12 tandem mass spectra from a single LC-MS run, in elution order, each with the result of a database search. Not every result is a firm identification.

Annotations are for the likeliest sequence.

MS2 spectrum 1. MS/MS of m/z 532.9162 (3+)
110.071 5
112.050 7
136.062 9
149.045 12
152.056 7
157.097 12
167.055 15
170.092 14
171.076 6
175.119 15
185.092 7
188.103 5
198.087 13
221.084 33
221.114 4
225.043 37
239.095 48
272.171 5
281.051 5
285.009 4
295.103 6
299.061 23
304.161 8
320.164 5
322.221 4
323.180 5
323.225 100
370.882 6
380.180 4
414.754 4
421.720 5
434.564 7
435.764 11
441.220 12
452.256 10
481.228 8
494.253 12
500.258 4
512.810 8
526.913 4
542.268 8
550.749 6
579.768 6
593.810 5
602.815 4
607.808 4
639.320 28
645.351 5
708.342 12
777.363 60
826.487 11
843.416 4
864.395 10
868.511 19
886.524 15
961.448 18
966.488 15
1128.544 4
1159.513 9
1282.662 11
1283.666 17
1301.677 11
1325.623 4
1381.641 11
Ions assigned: 110.071 = immonium H, 175.119 = y1, 221.114 = y3²⁺, 304.161 = y2, 320.164 = y5²⁺, 441.220 = y3, 500.258 = precursor-H3PO4³⁺, 526.913 = precursor-H2O³⁺, 542.268 = y4, 639.320 = y5, 708.342 = y6-H3PO4
Assignment: [TMTpro]-QSPSSS[Phospho]PTHER
Assignment confidence: 0.45
Alternative assignments: [TMTpro]-QS[Phospho]PSSSPTHER (prob. 0.35)
Organism: Mus musculus

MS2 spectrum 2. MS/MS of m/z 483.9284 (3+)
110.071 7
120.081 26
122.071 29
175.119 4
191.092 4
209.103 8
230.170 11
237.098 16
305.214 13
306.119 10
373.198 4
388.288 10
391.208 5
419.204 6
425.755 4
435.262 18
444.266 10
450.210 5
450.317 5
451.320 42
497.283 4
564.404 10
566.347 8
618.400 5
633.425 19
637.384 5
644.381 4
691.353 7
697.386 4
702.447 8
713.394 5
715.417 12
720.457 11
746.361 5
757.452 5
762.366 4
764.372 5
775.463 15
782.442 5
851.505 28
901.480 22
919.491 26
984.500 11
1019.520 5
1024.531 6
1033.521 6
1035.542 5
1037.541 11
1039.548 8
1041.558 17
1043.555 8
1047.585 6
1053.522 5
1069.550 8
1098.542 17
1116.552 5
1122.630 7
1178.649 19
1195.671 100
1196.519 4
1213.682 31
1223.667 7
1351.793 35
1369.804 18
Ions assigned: 305.214 = tag ion, 451.320 = y1, 566.347 = y2, 618.400 = a3, 637.384 = y3, 715.417 = b4-H3PO4, 901.480 = b6-H3PO4
Assignment: [TMTpro]-RGQS[Phospho]ADK[TMTpro]
Assignment confidence: 0.90
Alternative assignments: none
Organism: Mus musculus

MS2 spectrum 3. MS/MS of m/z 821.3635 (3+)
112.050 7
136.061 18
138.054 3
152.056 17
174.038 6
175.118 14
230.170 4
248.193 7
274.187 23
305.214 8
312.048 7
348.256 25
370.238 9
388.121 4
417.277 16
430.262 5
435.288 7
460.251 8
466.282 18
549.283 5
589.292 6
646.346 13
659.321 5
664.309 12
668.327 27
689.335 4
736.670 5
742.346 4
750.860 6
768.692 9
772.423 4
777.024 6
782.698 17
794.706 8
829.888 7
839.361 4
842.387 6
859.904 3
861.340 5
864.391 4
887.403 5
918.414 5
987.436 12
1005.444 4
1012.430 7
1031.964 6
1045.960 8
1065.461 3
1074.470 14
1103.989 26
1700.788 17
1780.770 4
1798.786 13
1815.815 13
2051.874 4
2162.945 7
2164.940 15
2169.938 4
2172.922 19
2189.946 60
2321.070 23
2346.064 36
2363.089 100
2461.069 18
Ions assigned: 175.118 = y1, 274.187 = y2, 305.214 = tag ion, 460.251 = y4, 549.283 = b2, 589.292 = y5, 664.309 = b3, 689.335 = b10²⁺, 750.860 = y14-H3PO4²⁺, 864.391 = b5, 918.414 = y8, 987.436 = y9-H3PO4, 1045.960 = b17-H3PO4²⁺, 1065.461 = b8, 1700.788 = y16-H3PO4, 1780.770 = y16-H2O, 1815.815 = y17-H3PO4
Assignment: [TMTpro]-EDDAESGGRRS[Phospho]EAEEGEVR
Assignment confidence: 0.80
Alternative assignments: [TMTpro]-EDDAES[Phospho]GGRRSEAEEGEVR (prob. 0.20)
Organism: Mus musculus

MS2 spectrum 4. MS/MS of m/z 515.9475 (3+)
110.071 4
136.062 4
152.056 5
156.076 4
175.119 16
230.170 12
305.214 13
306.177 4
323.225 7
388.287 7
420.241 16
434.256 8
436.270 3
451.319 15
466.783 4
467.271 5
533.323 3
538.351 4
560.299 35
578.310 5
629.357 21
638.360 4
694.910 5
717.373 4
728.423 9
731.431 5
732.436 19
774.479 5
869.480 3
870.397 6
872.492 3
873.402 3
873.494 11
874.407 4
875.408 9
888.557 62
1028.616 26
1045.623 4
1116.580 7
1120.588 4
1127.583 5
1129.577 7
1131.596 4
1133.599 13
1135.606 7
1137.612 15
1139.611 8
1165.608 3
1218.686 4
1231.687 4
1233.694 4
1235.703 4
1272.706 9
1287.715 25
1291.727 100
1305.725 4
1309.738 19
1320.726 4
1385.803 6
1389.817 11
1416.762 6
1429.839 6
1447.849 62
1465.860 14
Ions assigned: 175.119 = y1, 305.214 = tag ion, 420.241 = b1, 436.270 = y5-NH3²⁺, 560.299 = b3-H3PO4, 774.479 = y4-NH3, 888.557 = y5, 1028.616 = y7-H3PO4
Assignment: [TMTpro]-DAS[Phospho]PPSK[TMTpro]R
Assignment confidence: 0.90
Alternative assignments: none
Organism: Mus musculus

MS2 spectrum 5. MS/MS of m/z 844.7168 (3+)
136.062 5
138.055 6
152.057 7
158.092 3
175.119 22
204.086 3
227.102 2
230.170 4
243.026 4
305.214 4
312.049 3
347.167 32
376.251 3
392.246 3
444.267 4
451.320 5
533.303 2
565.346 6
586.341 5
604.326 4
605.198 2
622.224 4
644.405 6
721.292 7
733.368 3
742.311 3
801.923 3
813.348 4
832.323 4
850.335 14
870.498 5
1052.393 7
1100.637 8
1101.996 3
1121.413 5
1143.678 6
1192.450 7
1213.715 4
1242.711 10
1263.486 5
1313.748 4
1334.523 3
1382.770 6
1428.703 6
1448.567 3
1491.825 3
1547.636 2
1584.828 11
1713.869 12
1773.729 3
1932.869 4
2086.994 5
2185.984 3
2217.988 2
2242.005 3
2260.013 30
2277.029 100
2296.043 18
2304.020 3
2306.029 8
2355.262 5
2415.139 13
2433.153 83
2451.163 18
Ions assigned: 158.092 = y1-NH3, 175.119 = y1, 305.214 = tag ion, 347.167 = y3, 444.267 = b5²⁺, 586.341 = b8²⁺, 605.198 = y5-NH3, 622.224 = y5, 644.405 = b3-NH3, 721.292 = y6, 832.323 = y7-H2O, 850.335 = y7, 870.498 = b5-NH3, 1052.393 = y9, 1100.637 = b7, 1121.413 = y10-H3PO4, 1192.450 = y11-H3PO4, 1242.711 = b9, 1263.486 = y12-H3PO4, 1313.748 = b10, 1334.523 = y13-H3PO4, 1382.770 = b11-H3PO4, 1448.567 = y14-H3PO4, 1547.636 = y15-H3PO4, 1584.828 = b13-H3PO4, 1713.869 = b14-H3PO4, 1773.729 = y17-H3PO4, 2185.984 = b17
Assignment: [TMTpro]-TVRPEVNAAAS[Phospho]SDEVC[Carbamidomethyl]DGDR
Assignment confidence: 0.98
Alternative assignments: none
Organism: Mus musculus

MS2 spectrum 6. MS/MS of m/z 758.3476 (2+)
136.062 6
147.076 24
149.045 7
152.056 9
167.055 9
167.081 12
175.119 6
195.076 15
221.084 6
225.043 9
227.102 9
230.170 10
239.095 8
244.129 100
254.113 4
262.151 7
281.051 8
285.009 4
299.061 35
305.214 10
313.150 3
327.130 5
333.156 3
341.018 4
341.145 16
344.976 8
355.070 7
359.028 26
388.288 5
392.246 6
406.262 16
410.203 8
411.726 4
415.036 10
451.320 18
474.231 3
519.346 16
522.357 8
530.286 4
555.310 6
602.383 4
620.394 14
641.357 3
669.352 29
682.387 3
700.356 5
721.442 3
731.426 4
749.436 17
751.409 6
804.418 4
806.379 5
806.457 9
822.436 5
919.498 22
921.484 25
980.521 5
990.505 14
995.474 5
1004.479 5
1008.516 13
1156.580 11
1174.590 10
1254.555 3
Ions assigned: 147.076 = y1, 227.102 = y2-NH3, 244.129 = y2, 305.214 = tag ion, 313.150 = y3-H3PO4, 406.262 = b1, 410.203 = y4-H3PO4, 519.346 = b2, 602.383 = b3-H2O, 620.394 = b3, 721.442 = a4, 731.426 = b4-H2O, 749.436 = b4, 806.457 = b5, 921.484 = b6, 980.521 = a7, 990.505 = b7-H2O, 1008.516 = b7, 1174.590 = b9-H3PO4, 1254.555 = b9-H2O
Assignment: [TMTpro]-TLTEGDSPS[Phospho]PQ
Assignment confidence: 0.95
Alternative assignments: none
Organism: Mus musculus

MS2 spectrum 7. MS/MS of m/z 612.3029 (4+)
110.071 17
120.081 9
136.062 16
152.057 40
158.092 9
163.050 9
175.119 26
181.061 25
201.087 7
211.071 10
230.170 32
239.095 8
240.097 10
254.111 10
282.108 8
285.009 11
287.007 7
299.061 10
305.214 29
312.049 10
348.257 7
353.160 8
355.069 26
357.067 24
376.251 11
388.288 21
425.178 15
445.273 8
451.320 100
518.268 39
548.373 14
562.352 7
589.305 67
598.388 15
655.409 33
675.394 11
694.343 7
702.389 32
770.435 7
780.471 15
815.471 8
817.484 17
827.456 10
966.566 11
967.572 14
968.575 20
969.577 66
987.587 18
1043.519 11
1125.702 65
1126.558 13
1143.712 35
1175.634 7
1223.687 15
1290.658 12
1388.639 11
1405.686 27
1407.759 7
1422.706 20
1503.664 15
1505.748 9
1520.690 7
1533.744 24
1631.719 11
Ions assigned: 158.092 = y1-NH3, 175.119 = y1, 305.214 = tag ion, 518.268 = y5, 589.305 = y6, 702.389 = y7, 815.471 = y8, 817.484 = b5-H3PO4, 1043.519 = b6, 1126.558 = b7-H2O, 1175.634 = b8-H3PO4, 1290.658 = b9-H3PO4, 1388.639 = b9, 1405.686 = b10-H3PO4, 1503.664 = b10, 1533.744 = b11-H3PO4, 1631.719 = b11
Assignment: [TMTpro]-SRTS[Phospho]VQTEDDQLIAGQSAR
Assignment confidence: 0.65
Alternative assignments: [TMTpro]-SRT[Phospho]SVQTEDDQLIAGQSAR (prob. 0.25); [TMTpro]-S[Phospho]RTSVQTEDDQLIAGQSAR (prob. 0.10)

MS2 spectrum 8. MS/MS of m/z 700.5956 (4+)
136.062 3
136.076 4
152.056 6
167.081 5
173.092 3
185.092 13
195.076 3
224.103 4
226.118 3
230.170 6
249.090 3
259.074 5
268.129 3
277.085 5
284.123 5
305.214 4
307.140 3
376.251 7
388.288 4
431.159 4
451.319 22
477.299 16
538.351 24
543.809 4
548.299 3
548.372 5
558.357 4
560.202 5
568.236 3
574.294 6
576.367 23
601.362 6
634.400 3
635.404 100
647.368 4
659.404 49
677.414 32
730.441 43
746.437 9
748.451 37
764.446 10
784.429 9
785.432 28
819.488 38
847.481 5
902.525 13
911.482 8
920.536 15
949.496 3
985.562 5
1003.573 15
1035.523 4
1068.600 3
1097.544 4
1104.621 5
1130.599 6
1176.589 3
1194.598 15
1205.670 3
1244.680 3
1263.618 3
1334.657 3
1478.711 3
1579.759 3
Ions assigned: 167.081 = PS-H2O internal, 173.092 = TA internal, 185.092 = PS internal, 249.090 = EM[Oxidation]-CO internal, 259.074 = EM[Oxidation]-H2O internal, 277.085 = EM[Oxidation] internal, 284.123 = PGE internal, 305.214 = tag ion, 376.251 = b1, 431.159 = PGEM[Oxidation] internal, 451.319 = y1, 477.299 = b2, 538.351 = y2, 548.372 = a3, 558.357 = b3-H2O, 560.202 = PGEM[Oxidation]E internal, 576.367 = b3, 635.404 = y3, 659.404 = b4-H2O, 677.414 = b4, 730.441 = b5-H2O, 746.437 = y4-H2O, 748.451 = b5, 764.446 = y4, 819.488 = b6, 847.481 = y5-CH4SO, 902.525 = b7-H2O, 911.482 = y5, 920.536 = b7, 1003.573 = b8-H2O, 1097.544 = y7, 1104.621 = b9-H2O, 1130.599 = y8-CH4SO, 1176.589 = y8-H2O, 1194.598 = y8, 1205.670 = b10-H2O, 1263.618 = y9-H3PO4, 1334.657 = y10-H3PO4, 1478.711 = y12-H3PO4, 1579.759 = y13-H3PO4
Assignment: [TMTpro]-ATVTAATTTTGSAS[Phospho]PGEM[Oxidation]EPSK[TMTpro]
Assignment confidence: 0.80
Alternative assignments: [TMTpro]-ATVTAATTTTGS[Phospho]ASPGEM[Oxidation]EPSK[TMTpro] (prob. 0.10)
Organism: Mus musculus

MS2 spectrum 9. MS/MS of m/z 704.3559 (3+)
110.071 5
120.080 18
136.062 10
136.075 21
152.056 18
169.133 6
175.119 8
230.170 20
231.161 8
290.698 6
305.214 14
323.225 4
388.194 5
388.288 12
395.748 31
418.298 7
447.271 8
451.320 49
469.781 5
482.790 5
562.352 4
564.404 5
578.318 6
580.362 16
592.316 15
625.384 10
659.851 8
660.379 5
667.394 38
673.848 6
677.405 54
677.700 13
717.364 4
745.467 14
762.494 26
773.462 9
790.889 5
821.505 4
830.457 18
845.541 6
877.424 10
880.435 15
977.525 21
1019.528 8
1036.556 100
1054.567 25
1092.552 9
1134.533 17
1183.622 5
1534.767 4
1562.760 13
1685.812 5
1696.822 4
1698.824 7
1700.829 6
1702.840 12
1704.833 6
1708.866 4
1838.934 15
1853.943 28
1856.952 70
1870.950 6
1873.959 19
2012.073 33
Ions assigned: 120.080 = immonium F, 136.075 = immonium Y, 231.161 = b1²⁺, 305.214 = tag ion, 388.194 = b3²⁺, 395.748 = b4-H3PO4²⁺, 451.320 = y1, 562.352 = y2-H2O, 580.362 = y2, 592.316 = b7-H3PO4²⁺, 667.394 = y3, 673.848 = b8-H3PO4²⁺, 677.405 = b3-H3PO4, 717.364 = b9-H3PO4²⁺, 830.457 = y4, 977.525 = y5, 1036.556 = b6-H3PO4, 1092.552 = y6, 1134.533 = b6, 1183.622 = b7-H3PO4, 1562.760 = b10-H3PO4
Assignment: [TMTpro]-RFS[Phospho]IMDFYSEK[TMTpro]
Assignment confidence: 0.99
Alternative assignments: none
Organism: Mus musculus

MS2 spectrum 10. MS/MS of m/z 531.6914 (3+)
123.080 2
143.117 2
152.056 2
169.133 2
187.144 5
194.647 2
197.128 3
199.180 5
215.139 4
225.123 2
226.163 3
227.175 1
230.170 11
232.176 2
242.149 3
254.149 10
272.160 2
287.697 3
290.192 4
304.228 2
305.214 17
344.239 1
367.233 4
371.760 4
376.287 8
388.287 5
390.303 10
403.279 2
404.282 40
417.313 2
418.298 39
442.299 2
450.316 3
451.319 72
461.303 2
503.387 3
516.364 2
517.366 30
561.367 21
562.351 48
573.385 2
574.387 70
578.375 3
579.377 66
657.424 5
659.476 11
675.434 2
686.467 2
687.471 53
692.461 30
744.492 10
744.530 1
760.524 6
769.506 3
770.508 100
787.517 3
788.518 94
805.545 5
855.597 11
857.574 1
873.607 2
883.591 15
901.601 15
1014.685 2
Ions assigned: 187.144 = LT-CO internal, 197.128 = LT-H2O internal, 199.180 = LL-CO internal, 215.139 = LT internal, 226.163 = y1²⁺, 227.175 = LL internal, 242.149 = LQ internal, 254.149 = GLT-H2O internal, 272.160 = GLT internal, 290.192 = y2²⁺, 305.214 = tag ion, 376.287 = a1, 403.279 = y4²⁺, 404.282 = b1, 451.319 = y1, 517.366 = b2, 561.367 = y2-H2O, 562.351 = y2-NH3, 574.387 = b3, 579.377 = y2, 659.476 = a4, 675.434 = y3-NH3, 687.471 = b4, 692.461 = y3, 760.524 = a5, 770.508 = b5-H2O, 788.518 = b5, 805.545 = y4, 873.607 = a6, 883.591 = b6-H2O, 901.601 = b6, 1014.685 = b7
Assignment: [TMTpro]-VLGLTLLQK[TMTpro]
Assignment confidence: 0.99
Alternative assignments: none
Organism: Mus musculus

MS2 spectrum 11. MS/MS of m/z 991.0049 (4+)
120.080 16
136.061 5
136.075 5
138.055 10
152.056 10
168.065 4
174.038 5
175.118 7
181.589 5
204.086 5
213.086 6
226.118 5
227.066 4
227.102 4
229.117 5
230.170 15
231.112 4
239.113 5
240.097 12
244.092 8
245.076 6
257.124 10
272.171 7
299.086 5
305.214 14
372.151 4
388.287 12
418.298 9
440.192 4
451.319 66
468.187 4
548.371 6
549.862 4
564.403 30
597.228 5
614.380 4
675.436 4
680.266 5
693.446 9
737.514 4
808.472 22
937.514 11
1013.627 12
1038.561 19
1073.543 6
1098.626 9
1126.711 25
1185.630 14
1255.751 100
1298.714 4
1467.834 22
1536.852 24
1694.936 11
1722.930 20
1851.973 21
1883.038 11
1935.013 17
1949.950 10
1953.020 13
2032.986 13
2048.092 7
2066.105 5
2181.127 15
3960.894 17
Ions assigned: 120.080 = immonium F, 213.086 = PD internal, 227.066 = ED-H2O internal, 227.102 = EP internal, 229.117 = LD internal, 244.092 = DQ internal, 245.076 = ED internal, 257.124 = QQ internal, 305.214 = tag ion, 372.151 = DQQ internal, 451.319 = y1, 564.403 = y2, 675.436 = y3-H2O, 693.446 = y3, 737.514 = b1, 808.472 = y4, 937.514 = y5, 1013.627 = b3, 1038.561 = y6, 1073.543 = b12-H2O²⁺, 1126.711 = b4, 1185.630 = y7, 1255.751 = b5, 1298.714 = y8, 1467.834 = b7, 1536.852 = b8-H3PO4, 1722.930 = b9-H3PO4, 1851.973 = b10-H3PO4, 1949.950 = b10, 1953.020 = b11-H3PO4, 2032.986 = b11-H2O, 2066.105 = b12-H3PO4, 2181.127 = b13-H3PO4
Assignment: [TMTpro]-K[TMTpro]EFLEPDS[Phospho]WETLDQQQLFTEDELK[TMTpro]
Assignment confidence: 0.99
Alternative assignments: none
Organism: Mus musculus

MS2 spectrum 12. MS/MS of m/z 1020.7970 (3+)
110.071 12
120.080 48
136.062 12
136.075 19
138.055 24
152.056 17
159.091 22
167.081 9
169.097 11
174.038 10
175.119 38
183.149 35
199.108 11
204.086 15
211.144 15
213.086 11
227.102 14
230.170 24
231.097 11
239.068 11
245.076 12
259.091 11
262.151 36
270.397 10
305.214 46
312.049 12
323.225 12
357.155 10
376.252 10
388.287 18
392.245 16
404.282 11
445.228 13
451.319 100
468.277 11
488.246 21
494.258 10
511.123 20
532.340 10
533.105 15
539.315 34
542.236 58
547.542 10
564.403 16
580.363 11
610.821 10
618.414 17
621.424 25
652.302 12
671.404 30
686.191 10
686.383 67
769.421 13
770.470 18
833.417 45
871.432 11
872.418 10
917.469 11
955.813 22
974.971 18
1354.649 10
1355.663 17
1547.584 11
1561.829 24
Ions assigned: 120.080 = immonium F, 175.119 = y1, 262.151 = y2, 305.214 = tag ion, 392.245 = b1, 445.228 = y8²⁺, 488.246 = y4, 610.821 = y11²⁺, 618.414 = b3, 871.432 = y8-H2O, 872.418 = y8-NH3, 1561.829 = y14
Assignment: [TMTpro]-SLLDS[Phospho]DDS[Phospho]SDLLDFALSASRPESR
Assignment confidence: 0.50
Alternative assignments: [TMTpro]-SLLDS[Phospho]DDSS[Phospho]DLLDFALSASRPESR (prob. 0.40)
Organism: Mus musculus

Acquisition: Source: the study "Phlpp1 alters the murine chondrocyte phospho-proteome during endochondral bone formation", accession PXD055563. Sample species: Mus musculus. Experimental condition: material: chondrocytes; extract: phosphopeptide enriched (Fe-NTA); fraction: 07. Digested with trypsin. Instrument used: Orbitrap Fusion Lumos.